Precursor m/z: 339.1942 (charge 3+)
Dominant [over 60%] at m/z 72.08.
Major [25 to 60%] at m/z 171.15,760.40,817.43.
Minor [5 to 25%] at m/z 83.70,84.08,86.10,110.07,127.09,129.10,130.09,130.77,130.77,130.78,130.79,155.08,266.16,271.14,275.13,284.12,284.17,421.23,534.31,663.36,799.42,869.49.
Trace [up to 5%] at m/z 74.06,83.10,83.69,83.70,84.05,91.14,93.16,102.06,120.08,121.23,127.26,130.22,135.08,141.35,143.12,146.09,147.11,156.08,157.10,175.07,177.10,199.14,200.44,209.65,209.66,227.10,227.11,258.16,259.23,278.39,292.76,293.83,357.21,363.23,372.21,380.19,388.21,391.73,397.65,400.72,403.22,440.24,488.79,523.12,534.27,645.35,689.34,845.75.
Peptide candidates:
- VVGPELHHK | high, 99%
Mods: none | Chemical formula: C46H74N14O12 | Error: -0.3 ppm | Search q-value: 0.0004 | Species: Homo sapiens | Neutral mass: 1014.561 Da | Residues whose order the peaks leave open: none
Ions assigned:
72.08 imm. V
74.06 y1++
84.05 imm. E-H2O
84.08 imm. K-NH3
86.10 imm. L/I
102.06 imm. E
110.07 imm. H
127.09 int GP-CO
129.10 y1-H2O
130.09 y1-NH3
147.11 y1
155.08 int GP
157.10 int VG
171.15 a2
199.14 b2
227.10 int PE
266.16 y2-H2O
275.13 int HH
284.12 int GPE
284.17 y2
380.19 int ELH
388.21 int LHH
403.22 y3-H2O
421.23 y3
534.31 y4
645.35 y5-H2O
663.36 y5
760.40 y6
799.42 y7-H2O
817.43 y7

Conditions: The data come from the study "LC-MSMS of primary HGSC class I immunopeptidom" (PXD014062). The sample was taken from Homo sapiens. Survey of the MHC class I immunopeptidome of primary high-grade serous ovarian cancer tumors to find tumor-specific antigens, including those from non-exonic and aberrantly expressed sequences. Each tumor was analysed separately, with some tumors injected twice; there are no treatment or control groups. Experimental condition: material: ovarian tumor tissue; clinical group: high-grade serous ovarian carcinoma; extract: MHC class I immunoprecipitated peptides (W6/32). Enzyme: none (no digestion step). Data acquired on Q Exactive HF.